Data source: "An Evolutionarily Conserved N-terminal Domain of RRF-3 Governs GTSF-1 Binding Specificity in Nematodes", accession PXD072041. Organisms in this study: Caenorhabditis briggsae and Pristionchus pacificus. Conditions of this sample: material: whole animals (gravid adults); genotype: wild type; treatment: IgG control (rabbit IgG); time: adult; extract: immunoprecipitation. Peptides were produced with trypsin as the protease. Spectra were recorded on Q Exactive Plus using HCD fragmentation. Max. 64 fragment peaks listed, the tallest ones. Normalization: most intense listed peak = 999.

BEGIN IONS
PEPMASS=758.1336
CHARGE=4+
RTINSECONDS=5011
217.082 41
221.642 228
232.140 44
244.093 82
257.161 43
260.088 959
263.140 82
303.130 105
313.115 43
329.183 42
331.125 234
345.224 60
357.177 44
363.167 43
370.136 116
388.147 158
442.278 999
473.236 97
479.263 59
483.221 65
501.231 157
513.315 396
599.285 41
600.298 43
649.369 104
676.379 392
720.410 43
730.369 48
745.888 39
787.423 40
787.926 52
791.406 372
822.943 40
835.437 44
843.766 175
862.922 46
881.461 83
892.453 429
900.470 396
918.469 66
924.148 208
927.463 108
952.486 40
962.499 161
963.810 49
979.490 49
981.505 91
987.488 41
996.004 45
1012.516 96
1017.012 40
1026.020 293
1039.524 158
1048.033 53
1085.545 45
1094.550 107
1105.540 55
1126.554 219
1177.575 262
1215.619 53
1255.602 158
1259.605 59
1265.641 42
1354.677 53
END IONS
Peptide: SGDAGIVELHPTKPLC(cam)VESFTDYAPLGR - 0.99
Matched intensity: 85%
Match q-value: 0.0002
Measured neutral mass: 3028.505 Da
Order taken from the database: E8-L9, P11-K13, P14-C16, G27-R28
Explained peaks: 217.082 ES internal; 221.642 y4^2; 232.140 y2; 244.093 GDA internal; 257.161 y5^2; 260.088 b3; 303.130 a4; 313.115 b4-H2O; 331.125 b4; 345.224 y3; 357.177 DAGI internal; 370.136 b5-H2O; 388.147 b5; 442.278 y4; 473.236 a6; 479.263 VELH internal; 483.221 b6-H2O; 501.231 b6; 513.315 y5; 599.285 PLC(cam)VE internal; 600.298 b7; 676.379 y6; 791.406 y7; 843.766 y22^3; 862.922 y15^2; 881.461 y23^3; 892.453 y8; 900.470 y24^3; 924.148 y25^3; 952.486 b18^2; 962.499 y26^3; 979.490 b10; 981.505 y27^3; 987.488 b19-NH3^2; 996.004 b19^2; 1017.012 y18-H2O^2; 1026.020 y18^2; 1039.524 y9; 1085.545 y19-H2O^2; 1094.550 y19^2; 1126.554 y10; 1215.619 y21^2; 1255.602 y11; 1354.677 y12